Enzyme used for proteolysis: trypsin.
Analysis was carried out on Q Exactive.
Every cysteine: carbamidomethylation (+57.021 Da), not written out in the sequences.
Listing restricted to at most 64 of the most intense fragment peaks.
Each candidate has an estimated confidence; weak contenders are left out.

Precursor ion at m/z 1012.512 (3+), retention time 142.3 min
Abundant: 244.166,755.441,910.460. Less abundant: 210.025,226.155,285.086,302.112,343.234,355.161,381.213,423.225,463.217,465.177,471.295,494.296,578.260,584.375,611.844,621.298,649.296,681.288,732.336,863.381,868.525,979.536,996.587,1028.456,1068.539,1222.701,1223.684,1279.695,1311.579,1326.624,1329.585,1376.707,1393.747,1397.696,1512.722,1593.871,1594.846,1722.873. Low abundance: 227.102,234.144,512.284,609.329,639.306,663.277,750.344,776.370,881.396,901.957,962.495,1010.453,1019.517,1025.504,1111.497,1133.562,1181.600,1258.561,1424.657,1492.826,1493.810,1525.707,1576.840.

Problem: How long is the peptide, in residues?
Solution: Residue count: 27.

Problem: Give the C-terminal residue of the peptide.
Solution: Lysine, symbol K.

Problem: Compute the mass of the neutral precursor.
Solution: The calculation (m/z − 1.00728) × 3 returns 3034.514 Da.

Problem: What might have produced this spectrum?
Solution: WDYLATMFTEAITVNGPEQLGNIQVPK
Estimated probability: 99%

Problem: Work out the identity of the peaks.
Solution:
  226.155 y2-H2O
  227.102 internal-PE
  244.166 y2
  302.112 b2
  343.234 y3
  355.161 internal-PEQ
  463.217 internal-DYLA
  465.177 b3
  471.295 y4
  578.260 b4
  584.375 y5
  611.844 y11^2
  639.306 internal-PEQLGN
  649.296 b5
  732.336 b6-H2O
  750.344 b6
  755.441 y7
  863.381 b7-H2O
  868.525 y8
  881.396 b7
  996.587 y9
  1010.453 b8-H2O
  1028.456 b8
  1111.497 b9-H2O
  1222.701 y11
  1258.561 b10
  1279.695 y12
  1311.579 b11-H2O
  1329.585 b11
  1376.707 y13-NH3
  1393.747 y13
  1424.657 b12-H2O
  1492.826 y14
  1525.707 b13-H2O
  1576.840 y15-NH3
  1593.871 y15

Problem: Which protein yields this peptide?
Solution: NAD(P)H-quinone oxidoreductase subunit H, chloroplastic (ndhH, P56753), residues 70 to 96.